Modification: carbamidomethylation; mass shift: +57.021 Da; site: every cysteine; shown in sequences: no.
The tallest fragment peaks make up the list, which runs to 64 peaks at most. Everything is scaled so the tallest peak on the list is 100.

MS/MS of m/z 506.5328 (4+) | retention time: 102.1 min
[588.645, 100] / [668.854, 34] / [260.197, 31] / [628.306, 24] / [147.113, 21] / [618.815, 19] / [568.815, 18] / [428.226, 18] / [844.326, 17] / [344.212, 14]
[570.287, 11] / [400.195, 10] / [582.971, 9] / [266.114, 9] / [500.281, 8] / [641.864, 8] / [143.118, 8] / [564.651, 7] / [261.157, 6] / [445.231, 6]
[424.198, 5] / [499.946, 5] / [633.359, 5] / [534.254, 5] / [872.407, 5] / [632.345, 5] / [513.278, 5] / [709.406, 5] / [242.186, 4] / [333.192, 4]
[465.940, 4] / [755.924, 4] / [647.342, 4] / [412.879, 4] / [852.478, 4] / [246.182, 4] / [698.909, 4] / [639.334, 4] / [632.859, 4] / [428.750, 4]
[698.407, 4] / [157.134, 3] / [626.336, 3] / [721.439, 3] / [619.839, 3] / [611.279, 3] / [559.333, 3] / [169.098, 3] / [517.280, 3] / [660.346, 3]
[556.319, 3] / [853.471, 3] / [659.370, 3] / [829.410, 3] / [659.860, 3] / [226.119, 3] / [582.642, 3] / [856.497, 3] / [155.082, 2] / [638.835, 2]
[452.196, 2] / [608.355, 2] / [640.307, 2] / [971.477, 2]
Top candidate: RGGELDINLRPDGRVDIK
Confidence in the match: high, 99%
Molecular formula: C85H147N29O28 | Calculated monoisotopic mass: 2022.0970 Da | Mass error: +2.5 ppm | Protein match: Phenazine biosynthesis-like domain-containing protein 2 (Pbld2, Q9CXN7) | Location: 258-275 | Taxon: Mus musculus | Order not shown by the fragments: R1-E4, L9-D12, G13-R14, V15-D16
Peak labels:
[588.645, 100] (b16 3+) / [668.854, 34] (b12 2+) / [260.197, 31] (y2) / [628.306, 24] (b6) / [147.113, 21] (y1) / [618.815, 19] (none) / [568.815, 18] (none) / [428.226, 18] (b8 2+) / [844.326, 17] (none) / [344.212, 14] (y6 2+)
[570.287, 11] (none) / [400.195, 10] (b4) / [582.971, 9] (none) / [266.114, 9] (none) / [500.281, 8] (none) / [641.864, 8] (y11 2+) / [143.118, 8] (none) / [564.651, 7] (none) / [261.157, 6] (none) / [445.231, 6] (none)
[424.198, 5] (none) / [499.946, 5] (none) / [633.359, 5] (y11-NH3 2+) / [534.254, 5] (none) / [872.407, 5] (none) / [632.345, 5] (none) / [513.278, 5] (b5) / [709.406, 5] (none) / [242.186, 4] (y2-H2O) / [333.192, 4] (none)
[465.940, 4] (y12 3+) / [755.924, 4] (y13 2+) / [647.342, 4] (none) / [412.879, 4] (none) / [852.478, 4] (none) / [246.182, 4] (none) / [698.909, 4] (y12 2+ isotope) / [639.334, 4] (none) / [632.859, 4] (y11-H2O 2+) / [428.750, 4] (none)
[698.407, 4] (y12 2+) / [157.134, 3] (none) / [626.336, 3] (b17 3+) / [721.439, 3] (none) / [619.839, 3] (none) / [611.279, 3] (b6-NH3) / [559.333, 3] (none) / [169.098, 3] (none) / [517.280, 3] (b14 3+) / [660.346, 3] (b12-NH3 2+)
[556.319, 3] (none) / [853.471, 3] (none) / [659.370, 3] (none) / [829.410, 3] (none) / [659.860, 3] (none) / [226.119, 3] (none) / [582.642, 3] (none) / [856.497, 3] (none) / [155.082, 2] (none) / [638.835, 2] (none)
[452.196, 2] (none) / [608.355, 2] (none) / [640.307, 2] (internal PDGRVD) / [971.477, 2] (none)

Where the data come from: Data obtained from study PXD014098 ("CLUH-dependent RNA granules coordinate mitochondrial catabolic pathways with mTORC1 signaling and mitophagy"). Organism of origin: Mus musculus. Recorded for this sample: material: primary hepatocytes; genotype: liver-specific Cluh knockout. The sample was digested using trypsin. Spectra were recorded on Q Exactive using HCD fragmentation.